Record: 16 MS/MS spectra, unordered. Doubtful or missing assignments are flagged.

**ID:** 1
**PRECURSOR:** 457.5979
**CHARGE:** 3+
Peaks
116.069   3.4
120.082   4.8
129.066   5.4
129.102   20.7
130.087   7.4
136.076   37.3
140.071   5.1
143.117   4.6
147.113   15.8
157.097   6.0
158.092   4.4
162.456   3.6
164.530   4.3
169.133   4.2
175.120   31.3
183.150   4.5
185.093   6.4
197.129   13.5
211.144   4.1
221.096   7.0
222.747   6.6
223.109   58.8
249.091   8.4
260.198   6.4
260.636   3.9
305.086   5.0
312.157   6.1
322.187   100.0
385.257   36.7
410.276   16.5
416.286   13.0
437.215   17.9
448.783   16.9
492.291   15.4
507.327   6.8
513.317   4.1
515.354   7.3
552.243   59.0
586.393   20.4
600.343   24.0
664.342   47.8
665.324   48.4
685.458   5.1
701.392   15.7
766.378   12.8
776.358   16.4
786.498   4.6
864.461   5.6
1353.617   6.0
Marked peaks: 136.076: Imm-Y, 158.092: y1-NH3, 175.120: y1, 197.129: b4-NH3(2+), 385.257: y3, 410.276: b4, 507.327: b5, 513.317: y4, 600.343: y5, 701.392: y6, 864.461: y7
Candidate sequences:
1) KAPIPYTSQPLR	0.99
Cleavages seen: 7 of 11
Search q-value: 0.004
Precursor neutral mass: 1369.772 Da

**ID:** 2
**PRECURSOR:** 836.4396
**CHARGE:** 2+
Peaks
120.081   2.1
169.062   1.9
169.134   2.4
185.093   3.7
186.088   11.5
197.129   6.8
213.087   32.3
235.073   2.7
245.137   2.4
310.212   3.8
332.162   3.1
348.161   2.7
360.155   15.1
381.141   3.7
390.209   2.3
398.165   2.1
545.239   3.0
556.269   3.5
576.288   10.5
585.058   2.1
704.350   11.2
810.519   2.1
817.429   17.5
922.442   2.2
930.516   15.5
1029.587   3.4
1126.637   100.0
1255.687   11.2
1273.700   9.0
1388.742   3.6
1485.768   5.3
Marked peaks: 120.081: Imm-F, 169.062: b2-NH3, 169.134: PV-CO internal, 185.093: PD-CO internal, 186.088: b2, 197.129: PV internal, 213.087: PD internal, 310.212: PVI internal, 360.155: PDF internal, 381.141: b4-NH3, 390.209: y4, 398.165: b4, 545.239: b5, 576.288: y5, 704.350: y6, 817.429: y7, 930.516: y8, 1029.587: y9, 1126.637: y10, 1255.687: y11-H2O, 1273.700: y11, 1388.742: y12, 1485.768: y13
Candidate sequences:
1) ANPDFPVILQWTGGR picked at isotope +1	0.99
Cleavages seen: 10 of 14
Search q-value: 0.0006
Precursor neutral mass: 1670.865 Da (M+1 peak)

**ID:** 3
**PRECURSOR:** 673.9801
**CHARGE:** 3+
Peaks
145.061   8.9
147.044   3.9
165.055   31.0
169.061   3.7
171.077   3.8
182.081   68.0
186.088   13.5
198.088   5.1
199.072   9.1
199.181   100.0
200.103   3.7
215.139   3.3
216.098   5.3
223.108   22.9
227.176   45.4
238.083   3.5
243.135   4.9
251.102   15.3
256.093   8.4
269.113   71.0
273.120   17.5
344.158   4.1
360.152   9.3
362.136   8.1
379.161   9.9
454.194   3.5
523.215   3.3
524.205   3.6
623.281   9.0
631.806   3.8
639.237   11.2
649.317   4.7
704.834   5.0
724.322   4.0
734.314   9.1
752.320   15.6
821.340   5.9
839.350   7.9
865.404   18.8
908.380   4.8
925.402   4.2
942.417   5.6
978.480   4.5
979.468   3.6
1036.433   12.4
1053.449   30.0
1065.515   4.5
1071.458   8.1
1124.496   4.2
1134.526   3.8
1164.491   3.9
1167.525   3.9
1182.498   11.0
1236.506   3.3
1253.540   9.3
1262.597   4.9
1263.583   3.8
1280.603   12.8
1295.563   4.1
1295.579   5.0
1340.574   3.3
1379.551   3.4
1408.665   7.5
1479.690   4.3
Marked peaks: 145.061: SG internal, 182.081: y1, 186.088: GQ internal, 198.088: SQ-H2O internal, 199.181: a2, 200.103: QA internal, 215.139: LE-CO internal, 216.098: SQ internal, 227.176: b2, 243.135: LE internal, 251.102: y2-H2O, 269.113: y2, 273.120: SGQ internal, 360.152: SGQS internal, 379.161: y3-H2O, 454.194: y4, 523.215: y5-H2O, 524.205: y5-NH3, 631.806: b12-H2O(2+), 704.834: b13(2+), 865.404: b8, 978.480: b9, 1065.515: b10, 1134.526: b11-H2O, 1262.597: b12-H2O, 1263.583: b12-NH3, 1280.603: b12, 1408.665: b13, 1479.690: b14
Candidate sequences:
1) LLEGEDAHLSSQQASGQSY	0.99
Cleavages seen: 10 of 18
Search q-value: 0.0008
Organism: Homo sapiens
Precursor neutral mass: 2018.918 Da

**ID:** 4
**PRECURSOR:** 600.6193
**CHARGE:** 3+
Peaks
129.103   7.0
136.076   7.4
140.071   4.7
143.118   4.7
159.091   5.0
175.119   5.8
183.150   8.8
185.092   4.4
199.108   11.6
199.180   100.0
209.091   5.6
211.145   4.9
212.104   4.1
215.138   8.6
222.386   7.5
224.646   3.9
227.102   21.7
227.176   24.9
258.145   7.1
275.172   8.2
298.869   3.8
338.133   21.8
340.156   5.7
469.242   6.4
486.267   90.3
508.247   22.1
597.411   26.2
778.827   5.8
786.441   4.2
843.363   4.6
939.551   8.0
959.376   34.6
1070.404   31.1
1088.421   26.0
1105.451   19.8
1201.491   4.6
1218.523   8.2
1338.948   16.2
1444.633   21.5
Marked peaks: 129.103: y1-H2O, 136.076: Imm-Y, 199.108: EP-CO internal, 199.180: a2, 209.091: EP-H2O internal, 212.104: PN internal, 227.102: EP internal, 227.176: b2, 258.145: y2-NH3, 275.172: y2, 469.242: y4-NH3, 486.267: y4, 778.827: y13-NH3(2+), 843.363: y7, 1088.421: y9-NH3, 1105.451: y9, 1218.523: y10, 1444.633: y12
Candidate sequences:
1) LIEPELFDGYDPNQK + a sodium ion in place of a proton (+21.982 Da) (site open)	0.90
Precursor neutral mass: 1798.836 Da

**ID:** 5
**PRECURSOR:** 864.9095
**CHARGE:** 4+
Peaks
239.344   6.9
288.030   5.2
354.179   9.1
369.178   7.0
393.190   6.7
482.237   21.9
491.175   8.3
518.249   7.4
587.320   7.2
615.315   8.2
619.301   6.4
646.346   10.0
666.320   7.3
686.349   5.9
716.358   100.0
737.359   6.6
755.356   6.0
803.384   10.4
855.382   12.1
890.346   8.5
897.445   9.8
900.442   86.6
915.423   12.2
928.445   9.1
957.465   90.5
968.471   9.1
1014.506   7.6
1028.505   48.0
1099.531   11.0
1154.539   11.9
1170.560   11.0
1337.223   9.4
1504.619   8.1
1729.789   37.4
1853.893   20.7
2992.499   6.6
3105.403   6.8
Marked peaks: 354.179: PQQ internal, 369.178: GDVP internal, 393.190: y8-H2O(2+), 482.237: PQQQ internal, 518.249: y5, 587.320: a5, 615.315: b5, 619.301: y6, 686.349: b6, 716.358: y7, 803.384: y8, 900.442: y9, 915.423: b9, 957.465: y10, 968.471: y20-NH3(2+), 1014.506: b10, 1028.505: y11, 1099.531: y12, 1170.560: y13, 1853.893: y19
Candidate sequences:
1) VTVEWAN(+0.98)GGVSGSSGDVPQQQTTAAAGPSPTGDAQK	0.90
Cleavages seen: 14 of 35
Organism: Verticillium dahliae
Precursor neutral mass: 3455.609 Da

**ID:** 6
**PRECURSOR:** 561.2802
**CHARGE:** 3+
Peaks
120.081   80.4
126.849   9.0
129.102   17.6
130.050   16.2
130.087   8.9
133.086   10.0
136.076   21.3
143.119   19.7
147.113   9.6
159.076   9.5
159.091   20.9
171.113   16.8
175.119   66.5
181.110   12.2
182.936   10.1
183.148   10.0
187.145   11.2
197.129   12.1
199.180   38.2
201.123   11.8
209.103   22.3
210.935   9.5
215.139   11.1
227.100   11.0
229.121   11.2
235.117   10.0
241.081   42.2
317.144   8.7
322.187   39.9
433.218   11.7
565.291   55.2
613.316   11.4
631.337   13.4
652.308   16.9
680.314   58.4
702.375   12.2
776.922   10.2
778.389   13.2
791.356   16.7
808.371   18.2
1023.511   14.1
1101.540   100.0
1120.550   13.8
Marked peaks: 120.081: Imm-F, 159.091: Imm-W, 175.119: y1, 241.081: b2-H2O, 322.187: y2, 565.291: y4, 680.314: y5
Candidate sequences:
1) EETEKVITADGWFR picked at isotope +1	0.80
Precursor neutral mass: 1680.819 Da (M+1 peak)

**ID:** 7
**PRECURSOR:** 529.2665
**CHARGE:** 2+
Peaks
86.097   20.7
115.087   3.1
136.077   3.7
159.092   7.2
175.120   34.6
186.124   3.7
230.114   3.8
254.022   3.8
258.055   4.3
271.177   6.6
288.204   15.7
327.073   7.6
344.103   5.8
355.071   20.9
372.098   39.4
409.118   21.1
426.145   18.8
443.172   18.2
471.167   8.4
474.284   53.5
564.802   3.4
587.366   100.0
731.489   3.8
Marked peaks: 86.097: Imm-L/I, 159.092: Imm-W, 175.120: y1, 258.055: b2, 271.177: y2-NH3, 288.204: y2, 344.103: a3, 355.071: b3-NH3, 372.098: b3, 443.172: a4, 471.167: b4, 474.284: y3, 587.366: y4
Candidate sequences:
1) C(+57.02)N(-17.03)NVLWIR	0.50
2) C(+57.02)NN(-17.03)VLWIR	0.25
The site of the modification is ambiguous.
Precursor neutral mass: 1056.518 Da

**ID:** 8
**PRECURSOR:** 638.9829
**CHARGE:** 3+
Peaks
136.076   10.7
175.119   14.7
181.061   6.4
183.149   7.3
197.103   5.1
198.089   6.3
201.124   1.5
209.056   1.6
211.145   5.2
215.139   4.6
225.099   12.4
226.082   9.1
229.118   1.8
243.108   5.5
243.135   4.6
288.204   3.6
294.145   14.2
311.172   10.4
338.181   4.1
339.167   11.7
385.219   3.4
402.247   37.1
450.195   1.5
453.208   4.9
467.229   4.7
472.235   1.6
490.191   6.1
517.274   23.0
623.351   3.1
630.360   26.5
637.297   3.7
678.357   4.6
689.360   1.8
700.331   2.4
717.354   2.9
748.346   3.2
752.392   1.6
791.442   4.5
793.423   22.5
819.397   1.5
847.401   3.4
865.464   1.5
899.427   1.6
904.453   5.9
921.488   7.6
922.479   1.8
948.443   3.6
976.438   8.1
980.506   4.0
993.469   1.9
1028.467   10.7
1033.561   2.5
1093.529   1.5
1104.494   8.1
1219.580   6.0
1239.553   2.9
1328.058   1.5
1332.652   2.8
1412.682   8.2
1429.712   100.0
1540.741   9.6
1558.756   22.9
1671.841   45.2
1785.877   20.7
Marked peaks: 175.119: y1, 453.208: b8-NH3(2+), 637.297: b5, 865.464: y8, 899.427: y17-H2O(2+), 904.453: y9-H2O, 922.479: y9, 976.438: b9-NH3, 993.469: b9, 1412.682: b13
Candidate sequences:
1) VLERTDVAAGKSFDGGVR plus a calcium ion in place of two protons (+37.947 Da), site not determined	0.40
Precursor neutral mass: 1913.927 Da

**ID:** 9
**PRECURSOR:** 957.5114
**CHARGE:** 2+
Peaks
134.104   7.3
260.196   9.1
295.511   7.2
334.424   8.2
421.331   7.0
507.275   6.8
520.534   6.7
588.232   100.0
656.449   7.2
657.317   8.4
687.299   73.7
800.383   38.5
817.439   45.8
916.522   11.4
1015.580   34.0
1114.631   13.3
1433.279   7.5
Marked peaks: 260.196: y2, 588.232: b5, 687.299: b6, 800.383: b7, 817.439: y9, 916.522: y10, 1015.580: y11, 1114.631: y12
Candidate sequences:
1) LN(-17.03)DFDVLVVVGGGTDAVIK	0.35
Precursor neutral mass: 1913.008 Da

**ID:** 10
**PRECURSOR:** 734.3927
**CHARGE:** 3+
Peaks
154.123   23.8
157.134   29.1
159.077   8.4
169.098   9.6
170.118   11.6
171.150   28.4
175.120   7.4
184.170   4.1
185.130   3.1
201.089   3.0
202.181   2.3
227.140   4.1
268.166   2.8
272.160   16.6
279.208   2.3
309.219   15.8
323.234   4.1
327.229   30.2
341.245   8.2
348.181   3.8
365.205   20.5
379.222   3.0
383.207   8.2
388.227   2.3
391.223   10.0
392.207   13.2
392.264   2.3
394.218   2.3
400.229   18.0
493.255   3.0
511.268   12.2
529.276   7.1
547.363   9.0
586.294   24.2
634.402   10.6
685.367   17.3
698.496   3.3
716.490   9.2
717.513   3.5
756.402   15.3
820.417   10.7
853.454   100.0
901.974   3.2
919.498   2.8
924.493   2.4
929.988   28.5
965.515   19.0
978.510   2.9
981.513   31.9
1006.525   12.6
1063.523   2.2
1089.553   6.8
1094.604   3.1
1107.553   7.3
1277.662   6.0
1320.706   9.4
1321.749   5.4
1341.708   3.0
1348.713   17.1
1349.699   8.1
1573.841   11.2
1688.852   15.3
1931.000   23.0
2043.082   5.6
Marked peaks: 157.134: AL-CO internal, 159.077: b2, 169.098: AP internal, 175.120: y1, 185.130: AL internal, 268.166: PAV internal, 272.160: b3, 383.207: y3-NH3, 400.229: y3, 511.268: y4-H2O, 529.276: y4, 586.294: y5, 685.367: y6, 756.402: y7, 820.417: b9, 853.454: y8, 919.498: b10, 924.493: y9, 929.988: y19(2+), 965.515: y20(2+), 981.513: y10, 1006.525: b11, 1089.553: b12-H2O, 1094.604: y11, 1107.553: b12, 1277.662: b14, 1348.713: b15, 1688.852: y17, 2043.082: y21
Candidate sequences:
1) SALAGIDAVVSTLGAPAVGEPQR and a sodium ion in place of a proton (+21.982 Da), position not fixed by the fragments	0.90
Precursor neutral mass: 2200.156 Da

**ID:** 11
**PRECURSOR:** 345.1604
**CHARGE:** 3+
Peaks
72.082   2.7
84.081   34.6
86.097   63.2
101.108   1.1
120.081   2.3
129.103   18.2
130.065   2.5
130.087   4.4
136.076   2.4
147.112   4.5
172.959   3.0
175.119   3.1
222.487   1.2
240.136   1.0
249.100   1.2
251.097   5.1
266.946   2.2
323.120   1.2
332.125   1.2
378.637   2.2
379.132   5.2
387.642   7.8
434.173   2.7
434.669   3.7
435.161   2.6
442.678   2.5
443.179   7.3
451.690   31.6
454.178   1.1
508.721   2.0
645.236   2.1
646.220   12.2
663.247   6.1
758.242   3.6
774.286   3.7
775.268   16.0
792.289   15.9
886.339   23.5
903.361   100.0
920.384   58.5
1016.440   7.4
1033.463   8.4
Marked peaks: 84.081: Imm-K-NH3, 86.097: Imm-L/I, 101.108: Imm-K, 129.103: y1-H2O, 130.087: y1-NH3, 136.076: Imm-Y, 147.112: y1, 323.120: y4-H2O(2+), 332.125: y4(2+), 387.642: y5-H2O(2+), 451.690: y6-H2O(2+), 645.236: y4-H2O, 646.220: y4-NH3, 663.247: y4, 775.268: y5-NH3, 792.289: y5, 903.361: y6-NH3, 920.384: y6, 1033.463: precursor
Candidate sequences:
1) IKEWYEK plus a calcium ion in place of two protons (+37.947 Da), site not determined	0.90
Organism: Homo sapiens
Precursor neutral mass: 1032.459 Da

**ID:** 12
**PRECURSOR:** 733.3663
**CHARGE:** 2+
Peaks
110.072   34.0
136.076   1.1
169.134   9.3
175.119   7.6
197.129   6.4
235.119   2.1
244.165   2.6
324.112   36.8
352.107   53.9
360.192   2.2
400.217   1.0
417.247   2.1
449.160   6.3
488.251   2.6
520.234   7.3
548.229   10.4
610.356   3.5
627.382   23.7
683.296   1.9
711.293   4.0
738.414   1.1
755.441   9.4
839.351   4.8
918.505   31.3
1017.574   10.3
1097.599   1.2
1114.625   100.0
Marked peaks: 110.072: Imm-H, 136.076: Imm-Y, 169.134: PV-CO internal, 175.119: y1, 197.129: PV internal, 235.119: HP internal, 324.112: a3, 352.107: b3, 360.192: PVY internal, 400.217: y3-NH3, 417.247: y3, 449.160: b4, 488.251: PVYQ internal, 520.234: a5, 548.229: b5, 610.356: y5-NH3, 627.382: y5, 683.296: a6, 711.293: b6, 738.414: y6-NH3, 755.441: y6, 839.351: b7, 918.505: y7, 1017.574: y8, 1097.599: y9-NH3, 1114.625: y9
Candidate sequences:
1) C(+39.99)AHPVYQPILER	0.70
Precursor neutral mass: 1464.718 Da

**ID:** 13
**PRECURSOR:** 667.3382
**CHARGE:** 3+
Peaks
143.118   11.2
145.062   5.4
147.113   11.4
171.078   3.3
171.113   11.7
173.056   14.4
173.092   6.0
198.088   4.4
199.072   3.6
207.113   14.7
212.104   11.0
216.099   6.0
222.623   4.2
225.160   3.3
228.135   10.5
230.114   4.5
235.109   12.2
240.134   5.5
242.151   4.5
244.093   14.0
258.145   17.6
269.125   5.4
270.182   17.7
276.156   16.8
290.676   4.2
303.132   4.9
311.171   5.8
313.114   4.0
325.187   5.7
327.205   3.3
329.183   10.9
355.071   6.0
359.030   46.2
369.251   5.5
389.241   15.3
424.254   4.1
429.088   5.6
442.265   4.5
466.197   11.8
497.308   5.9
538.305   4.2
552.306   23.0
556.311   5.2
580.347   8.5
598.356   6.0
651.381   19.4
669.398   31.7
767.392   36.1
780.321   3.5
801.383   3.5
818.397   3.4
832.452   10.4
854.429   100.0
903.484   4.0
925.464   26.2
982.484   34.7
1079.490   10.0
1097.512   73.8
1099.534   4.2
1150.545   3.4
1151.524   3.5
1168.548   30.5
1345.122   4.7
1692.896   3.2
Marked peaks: 143.118: a2, 145.062: N(+0.98)G-CO internal, 147.113: y1, 171.113: b2, 173.056: N(+0.98)G internal, 173.092: TA internal, 198.088: TN-H2O internal, 207.113: AY-CO internal, 212.104: QT-H2O internal, 216.099: TN internal, 228.135: VQ internal, 230.114: QT internal, 235.109: AY internal, 244.093: AN(+0.98)G internal, 258.145: y2-H2O, 270.182: b3, 276.156: y2, 303.132: STN internal, 311.171: VQT-H2O internal, 327.205: VVQ internal, 329.183: VQT internal, 369.251: b4, 389.241: y3, 466.197: STNY internal, 497.308: b5, 552.306: y4, 580.347: b6-H2O, 598.356: b6, 651.381: b7-H2O, 669.398: b7, 767.392: y6, 832.452: b8, 854.429: y7, 925.464: y8, 982.484: y9, 1097.512: y10, 1150.545: y11-H2O, 1151.524: y11-NH3, 1168.548: y11
Candidate sequences:
1) IGVVQTAYAN(+0.98)GASTNYIEK	0.90
Cleavages seen: 16 of 18
Precursor neutral mass: 1998.993 Da

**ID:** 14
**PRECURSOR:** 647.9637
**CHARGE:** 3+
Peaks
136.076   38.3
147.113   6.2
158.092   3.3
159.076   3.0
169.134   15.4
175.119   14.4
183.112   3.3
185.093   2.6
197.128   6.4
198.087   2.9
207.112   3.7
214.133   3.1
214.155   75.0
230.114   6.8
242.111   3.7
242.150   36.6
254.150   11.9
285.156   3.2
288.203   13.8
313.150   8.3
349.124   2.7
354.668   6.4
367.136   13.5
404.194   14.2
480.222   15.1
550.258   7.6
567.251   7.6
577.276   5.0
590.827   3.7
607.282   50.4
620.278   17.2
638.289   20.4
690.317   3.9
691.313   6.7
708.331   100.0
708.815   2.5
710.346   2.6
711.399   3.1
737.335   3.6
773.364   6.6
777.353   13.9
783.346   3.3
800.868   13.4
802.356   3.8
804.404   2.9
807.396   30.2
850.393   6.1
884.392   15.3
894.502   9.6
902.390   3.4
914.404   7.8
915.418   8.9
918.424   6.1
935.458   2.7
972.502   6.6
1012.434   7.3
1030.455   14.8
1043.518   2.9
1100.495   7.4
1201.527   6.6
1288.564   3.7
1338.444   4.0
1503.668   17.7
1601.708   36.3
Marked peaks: 136.076: Imm-Y, 158.092: y1-NH3, 175.119: y1, 349.124: b3-H2O, 367.136: b3, 480.222: b4, 567.251: b5, 607.282: b11-NH3(2+), 620.278: b6-H2O, 638.289: b6, 737.335: b13(2+), 783.346: b7-H2O, 884.392: b15(2+), 902.390: b8, 914.404: y15(2+), 1012.434: b9-H2O, 1030.455: b9
Candidate sequences:
1) NDHLSAYTQVTGE(+57.02)MYR	0.40
2) NDHLSAYTQVTGEM(+57.02)YR	0.35
The site of the modification is ambiguous.
Precursor neutral mass: 1940.869 Da

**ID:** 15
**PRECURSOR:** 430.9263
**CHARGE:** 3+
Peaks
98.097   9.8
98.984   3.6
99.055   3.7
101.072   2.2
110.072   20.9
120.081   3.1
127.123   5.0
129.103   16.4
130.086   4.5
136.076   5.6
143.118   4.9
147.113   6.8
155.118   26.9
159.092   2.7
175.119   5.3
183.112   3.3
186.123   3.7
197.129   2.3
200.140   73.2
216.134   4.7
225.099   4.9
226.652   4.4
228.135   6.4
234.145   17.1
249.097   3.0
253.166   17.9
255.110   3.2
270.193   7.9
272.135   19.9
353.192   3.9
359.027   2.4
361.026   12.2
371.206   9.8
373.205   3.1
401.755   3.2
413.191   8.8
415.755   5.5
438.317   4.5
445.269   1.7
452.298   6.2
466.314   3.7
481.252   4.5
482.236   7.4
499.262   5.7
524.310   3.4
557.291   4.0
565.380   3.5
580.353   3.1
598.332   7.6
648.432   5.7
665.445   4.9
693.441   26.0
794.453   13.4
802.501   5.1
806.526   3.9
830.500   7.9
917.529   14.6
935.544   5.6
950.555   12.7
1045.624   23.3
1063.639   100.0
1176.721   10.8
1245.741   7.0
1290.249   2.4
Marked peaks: 101.072: Imm-Q, 110.072: Imm-H, 129.103: y1-H2O, 130.086: y1-NH3, 147.113: y1, 197.129: PV internal, 200.140: a2, 216.134: y2-H2O, 225.099: HS internal, 228.135: b2, 234.145: y2, 270.193: IR internal, 353.192: y3-H2O, 371.206: y3, 452.298: RPVV internal, 466.314: IRPV internal, 481.252: y4-H2O, 482.236: y4-NH3, 499.262: y4, 580.353: y10-NH3(2+), 598.332: y5, 665.445: a6, 693.441: b6, 794.453: y7, 950.555: y8, 1045.624: y9-H2O, 1063.639: y9, 1176.721: y10
Candidate sequences:
1) (+57.02)-GLIRPVVQHSK	0.85
Cleavages seen: 9 of 10
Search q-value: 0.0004
Precursor neutral mass: 1289.757 Da

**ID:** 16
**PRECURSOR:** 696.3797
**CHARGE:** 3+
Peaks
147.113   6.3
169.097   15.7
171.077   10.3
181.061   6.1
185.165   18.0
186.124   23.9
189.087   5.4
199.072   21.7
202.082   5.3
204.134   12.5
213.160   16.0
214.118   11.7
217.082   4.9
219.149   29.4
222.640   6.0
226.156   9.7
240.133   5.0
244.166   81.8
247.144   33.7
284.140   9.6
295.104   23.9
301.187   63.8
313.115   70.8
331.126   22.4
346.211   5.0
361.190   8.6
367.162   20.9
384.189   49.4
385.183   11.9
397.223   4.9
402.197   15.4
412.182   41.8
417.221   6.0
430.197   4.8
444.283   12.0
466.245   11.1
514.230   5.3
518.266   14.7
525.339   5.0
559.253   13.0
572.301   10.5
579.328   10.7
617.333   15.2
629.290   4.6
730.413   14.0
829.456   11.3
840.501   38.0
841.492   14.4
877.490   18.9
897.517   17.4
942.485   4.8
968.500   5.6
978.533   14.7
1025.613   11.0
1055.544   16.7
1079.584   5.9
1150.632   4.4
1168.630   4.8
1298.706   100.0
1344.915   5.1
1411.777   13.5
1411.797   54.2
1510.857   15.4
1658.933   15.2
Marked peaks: 147.113: y1, 185.165: VI-CO internal, 186.124: NV-CO internal, 189.087: a2, 199.072: b2-H2O, 202.082: SN internal, 213.160: VI internal, 214.118: NV internal, 217.082: b2, 219.149: VF-CO internal, 222.640: y4(2+), 226.156: y2-H2O, 244.166: y2, 247.144: VF internal, 284.140: PW internal, 313.115: b3-H2O, 331.126: b3, 346.211: VFV internal, 361.190: NVF internal, 397.223: PWI internal, 402.197: a4, 412.182: b4-H2O, 430.197: b4, 444.283: y4, 559.253: b5-H2O, 829.456: y14(2+), 840.501: y7, 1025.613: y8, 1298.706: y11, 1411.797: y12, 1510.857: y13
Candidate sequences:
1) ESNVFVIGSEK(+57.02)PWISLPK	0.70
Precursor neutral mass: 2086.117 Da

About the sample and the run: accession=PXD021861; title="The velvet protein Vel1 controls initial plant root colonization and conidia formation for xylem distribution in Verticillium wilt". Source organism: Verticillium dahliae JR2. The study characterises the four velvet proteins of the plant-pathogenic fungus Verticillium dahliae (Vel1, Vel2, Vel3, Vos1) in development, secondary metabolism and tomato infection. For the proteomics part, GFP-tagged velvet proteins were affinity-purified from vegetative mycelium with GFP-Trap beads and compared with free GFP and wild-type controls to find interaction partners. Cleavage enzyme: trypsin. Which instrument? Q Exactive HF. Note that fragments of known charge are reported as if singly charged.